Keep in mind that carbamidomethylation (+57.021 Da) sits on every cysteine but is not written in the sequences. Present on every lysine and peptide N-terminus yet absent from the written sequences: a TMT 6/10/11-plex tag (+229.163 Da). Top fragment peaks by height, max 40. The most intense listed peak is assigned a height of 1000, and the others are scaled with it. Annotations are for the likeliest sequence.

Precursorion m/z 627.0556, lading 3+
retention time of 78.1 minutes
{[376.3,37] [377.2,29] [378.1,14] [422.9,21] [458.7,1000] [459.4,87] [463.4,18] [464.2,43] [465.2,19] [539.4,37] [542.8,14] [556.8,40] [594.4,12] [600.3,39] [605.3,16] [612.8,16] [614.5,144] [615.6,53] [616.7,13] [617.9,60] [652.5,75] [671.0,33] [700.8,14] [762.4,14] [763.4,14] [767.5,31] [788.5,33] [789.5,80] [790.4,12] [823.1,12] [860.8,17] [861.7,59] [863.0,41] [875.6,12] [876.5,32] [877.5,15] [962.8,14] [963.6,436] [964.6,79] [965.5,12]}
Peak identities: y1 +K = 376.3, y2 +Y = 539.4, y3 +I = 652.5, y4 +D = 767.5, y6 +PV = 963.6, b4^2 = 458.7, b7^2 +PVD = 614.5, b8^2 +I = 671.0, y6 iso1 = 964.6
Rank 1: IKTDPVDIYK
Match confidence: 0.99
Monoisotopic mass: 1878.1435 Da
Bond coverage: 5 of 9
From protein: Ras GTPase-activating-like protein IQGAP1 (IQGAP1, P46940)
Protein's organism: Homo sapiens
Measured neutral mass: 1878.145 Da

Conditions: Sample from Homo sapiens. Recorded for this sample: fraction: 17. The proteins had been digested by trypsin. The measurements used Orbitrap Fusion Lumos as the mass spectrometer and CID for fragmentation. Fragment tolerance: 0.5 m/z.